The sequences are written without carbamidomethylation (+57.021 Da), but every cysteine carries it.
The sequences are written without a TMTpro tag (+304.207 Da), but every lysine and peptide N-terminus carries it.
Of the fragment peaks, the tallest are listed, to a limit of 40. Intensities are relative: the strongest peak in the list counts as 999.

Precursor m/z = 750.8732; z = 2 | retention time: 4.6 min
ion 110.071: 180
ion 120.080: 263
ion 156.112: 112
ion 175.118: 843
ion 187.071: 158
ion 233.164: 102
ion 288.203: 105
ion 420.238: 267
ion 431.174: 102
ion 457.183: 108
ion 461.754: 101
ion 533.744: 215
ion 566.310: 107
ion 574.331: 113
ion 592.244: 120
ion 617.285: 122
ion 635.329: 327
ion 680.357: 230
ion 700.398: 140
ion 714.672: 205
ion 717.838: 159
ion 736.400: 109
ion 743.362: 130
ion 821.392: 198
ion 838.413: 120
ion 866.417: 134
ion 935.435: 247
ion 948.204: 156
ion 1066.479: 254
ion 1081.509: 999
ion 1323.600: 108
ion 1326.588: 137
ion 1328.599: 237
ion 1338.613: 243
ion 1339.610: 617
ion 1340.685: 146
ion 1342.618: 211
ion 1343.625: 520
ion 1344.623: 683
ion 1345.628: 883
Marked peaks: [(120.080, "imm. F"), (175.118, "y1"), (288.203, "y2"), (420.238, "b1"), (566.310, "y4"), (635.329, "b3"), (680.357, "y5"), (821.392, "b5"), (866.417, "y7"), (935.435, "b6"), (1066.479, "b7"), (1081.509, "y9")]
Assignment: DSQGENMFLR
Confidence in the match: 99%
Chemical formula: C57[13C]7H102N16[15N]2O21S
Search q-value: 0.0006
Source protein: Nuclear pore complex protein Nup93 (NUP93, Q8N1F7)
Organism: Homo sapiens
Measured neutral mass: 1499.732 Da

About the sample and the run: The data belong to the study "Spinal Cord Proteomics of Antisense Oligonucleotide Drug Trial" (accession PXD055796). This one is from Homo sapiens. The protease here was trypsin. Which instrument and fragmentation? Orbitrap Astral and HCD.